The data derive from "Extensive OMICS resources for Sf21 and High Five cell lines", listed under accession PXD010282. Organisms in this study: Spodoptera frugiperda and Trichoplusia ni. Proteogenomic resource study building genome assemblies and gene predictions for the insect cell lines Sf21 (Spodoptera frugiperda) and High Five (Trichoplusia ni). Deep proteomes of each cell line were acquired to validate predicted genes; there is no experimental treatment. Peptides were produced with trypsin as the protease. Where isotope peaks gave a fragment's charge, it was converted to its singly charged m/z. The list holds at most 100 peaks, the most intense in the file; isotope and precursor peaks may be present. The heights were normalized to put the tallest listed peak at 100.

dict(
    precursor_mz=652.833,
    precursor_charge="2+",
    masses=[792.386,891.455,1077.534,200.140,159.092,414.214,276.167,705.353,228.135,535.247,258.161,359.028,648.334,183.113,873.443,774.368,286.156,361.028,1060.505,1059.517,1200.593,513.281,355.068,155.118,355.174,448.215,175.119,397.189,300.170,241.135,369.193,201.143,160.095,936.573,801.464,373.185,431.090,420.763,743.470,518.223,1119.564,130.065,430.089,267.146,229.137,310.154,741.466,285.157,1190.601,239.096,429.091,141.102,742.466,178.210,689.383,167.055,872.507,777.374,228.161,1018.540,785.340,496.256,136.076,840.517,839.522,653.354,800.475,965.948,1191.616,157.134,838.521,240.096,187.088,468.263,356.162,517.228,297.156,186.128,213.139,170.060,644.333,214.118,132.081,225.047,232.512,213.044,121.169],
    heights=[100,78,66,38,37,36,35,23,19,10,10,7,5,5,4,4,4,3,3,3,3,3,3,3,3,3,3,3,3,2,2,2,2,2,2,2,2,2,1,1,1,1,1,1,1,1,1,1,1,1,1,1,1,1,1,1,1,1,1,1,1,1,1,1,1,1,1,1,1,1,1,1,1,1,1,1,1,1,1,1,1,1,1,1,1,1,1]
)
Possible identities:
  NLWVSGLSGDTR 99%
Modifications: none; Molecular formula: C56H89N17O19; Theoretical neutral mass: 1303.6521 Da; Backbone bonds with an ion: 9 of 11; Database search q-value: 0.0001; Measured neutral mass: 1303.651 Da
Ion assignments: 175.119: y1, 276.167: y2, 448.215: y4, 535.247: y5, 648.334: y6, 705.353: y7, 792.386: y8, 891.455: y9, 1077.534: y10, 228.135: b2, 414.214: b3, 513.281: b4, 373.185: y3-H2O, 518.223: y5-NH3, 774.368: y8-H2O, 873.443: y9-H2O, 1059.517: y10-H2O, 1060.505: y10-NH3, 397.189: b3-NH3, 496.256: b4-NH3, 200.140: a2, 258.161: internal WV-CO, 286.156: internal WV, 300.170: internal LW, 159.092: immonium W, 160.095: immonium W isotope, 201.143: a2 isotope, 229.137: b2 isotope